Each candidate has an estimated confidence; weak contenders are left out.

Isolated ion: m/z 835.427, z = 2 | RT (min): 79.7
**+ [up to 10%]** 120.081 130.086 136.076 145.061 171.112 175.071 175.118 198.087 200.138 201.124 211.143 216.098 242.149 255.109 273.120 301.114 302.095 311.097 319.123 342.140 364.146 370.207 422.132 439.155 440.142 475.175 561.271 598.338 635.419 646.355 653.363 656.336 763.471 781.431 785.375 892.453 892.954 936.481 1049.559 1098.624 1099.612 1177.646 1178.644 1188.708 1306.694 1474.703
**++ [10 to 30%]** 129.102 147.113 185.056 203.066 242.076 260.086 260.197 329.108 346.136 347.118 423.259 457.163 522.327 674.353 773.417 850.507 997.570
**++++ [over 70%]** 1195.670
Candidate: DSGSQPTFSQLVYLK (secure)
Molecular formula: C75H116N18O25 | Explained intensity: 72% | Backbone bonds with an ion: 12 of 14 | Source protein: GH18 domain-containing protein (100117036, A0A7M7G3R0) | Order not fixed by the main ion series: D1-S2, Q10-L11
Peak assignments:
immonium F: 120.081
y1-H2O: 129.102
y1-NH3: 130.086
immonium Y: 136.076
int(SG): 145.061
y1: 147.113
a2: 175.071
b2-H2O: 185.056
int(SQ-H2O): 198.087
b2: 203.066
int(SQ): 216.098
b3-H2O: 242.076
int(QL): 242.149
int(GSQ-H2O): 255.109
b3: 260.086
y2: 260.197
int(GSQ): 273.120
a4: 319.123
b4-H2O: 329.108
b4: 347.118
y3: 423.259
b5-H2O: 457.163
b5: 475.175
y4: 522.327
y10++: 598.338
y11-H2O++: 653.363
int(PTFSQL): 674.353
y6: 763.471
y7: 850.507
y8: 997.570
y9: 1098.624
y10-NH3: 1178.644
y10: 1195.670
y11-NH3: 1306.694

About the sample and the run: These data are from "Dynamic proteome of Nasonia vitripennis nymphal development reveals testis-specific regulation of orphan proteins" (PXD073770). The sample is from Nasonia vitripennis. Protease for the digest: trypsin. Tandem mass spectra were obtained on Q Exactive HF.